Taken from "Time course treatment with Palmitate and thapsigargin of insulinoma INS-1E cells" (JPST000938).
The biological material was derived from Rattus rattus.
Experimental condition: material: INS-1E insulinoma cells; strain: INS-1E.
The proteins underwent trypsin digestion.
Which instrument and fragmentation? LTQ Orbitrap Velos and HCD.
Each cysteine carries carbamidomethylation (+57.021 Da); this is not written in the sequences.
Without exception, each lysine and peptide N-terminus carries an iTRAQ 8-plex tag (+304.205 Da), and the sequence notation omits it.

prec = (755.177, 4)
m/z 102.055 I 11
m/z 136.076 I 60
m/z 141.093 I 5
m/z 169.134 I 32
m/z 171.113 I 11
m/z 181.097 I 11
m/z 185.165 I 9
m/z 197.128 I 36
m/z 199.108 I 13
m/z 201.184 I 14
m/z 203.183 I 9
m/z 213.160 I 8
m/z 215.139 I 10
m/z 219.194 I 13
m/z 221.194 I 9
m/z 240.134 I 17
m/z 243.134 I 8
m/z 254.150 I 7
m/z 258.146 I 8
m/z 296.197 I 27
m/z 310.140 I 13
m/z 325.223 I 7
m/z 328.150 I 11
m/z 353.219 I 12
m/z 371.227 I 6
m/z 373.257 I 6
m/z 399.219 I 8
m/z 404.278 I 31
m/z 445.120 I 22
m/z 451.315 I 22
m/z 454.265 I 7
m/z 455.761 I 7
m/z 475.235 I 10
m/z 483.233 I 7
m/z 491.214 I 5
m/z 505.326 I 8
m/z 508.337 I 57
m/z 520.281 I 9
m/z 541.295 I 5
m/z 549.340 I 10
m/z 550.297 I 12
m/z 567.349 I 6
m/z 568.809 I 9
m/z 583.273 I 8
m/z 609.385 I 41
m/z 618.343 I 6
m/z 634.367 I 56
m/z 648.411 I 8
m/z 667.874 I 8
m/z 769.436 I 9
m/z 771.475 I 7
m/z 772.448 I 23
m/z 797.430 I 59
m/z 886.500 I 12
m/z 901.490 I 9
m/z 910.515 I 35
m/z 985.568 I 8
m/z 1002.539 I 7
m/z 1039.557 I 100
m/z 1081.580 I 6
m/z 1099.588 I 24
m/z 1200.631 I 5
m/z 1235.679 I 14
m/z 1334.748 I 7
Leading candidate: VTEYLEPVVLGTVITPTEYTGK [99%]
Molecular formula: C125[13C]14H225N29[15N]2O42
Explained intensity: 79%
Bond coverage: 16 of 21
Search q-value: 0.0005
Protein match: Similar to expressed sequence AA407526 isoform a (Predicted) (Guf1, A6JD91)
Precursor neutral mass: 3016.679 Da
Order not shown by the fragments: P7-V8, L10-I14
Interpreted peaks: immonium E (102.055), immonium Y (136.076), internal PV-28 (169.134), internal LG (171.113), internal TP-18 (181.097), internal VL-28 (185.165), internal PV (197.128), internal TP (199.108), internal VL (213.160), internal IT (215.139), internal GTV-18 (240.134), internal LE (243.134), internal GTV (258.146), internal PVV (296.197), internal PTE-18 (310.140), internal PTE (328.150), internal VLGT (371.227), b1 (404.278), y1 (451.315), internal PTEY (491.214), b2 (505.326), y2 (508.337), y7-18^2+ (541.295), y7^2+ (550.297), internal PVVLGT (567.349), y3 (609.385), b3 (634.367), a4 (769.436), y4 (772.448), b4 (797.430), y5 (901.490), b5 (910.515), y6 (1002.539), b6 (1039.557), y7-18 (1081.580), y7 (1099.588), y8 (1200.631), b8 (1235.679), b9 (1334.748)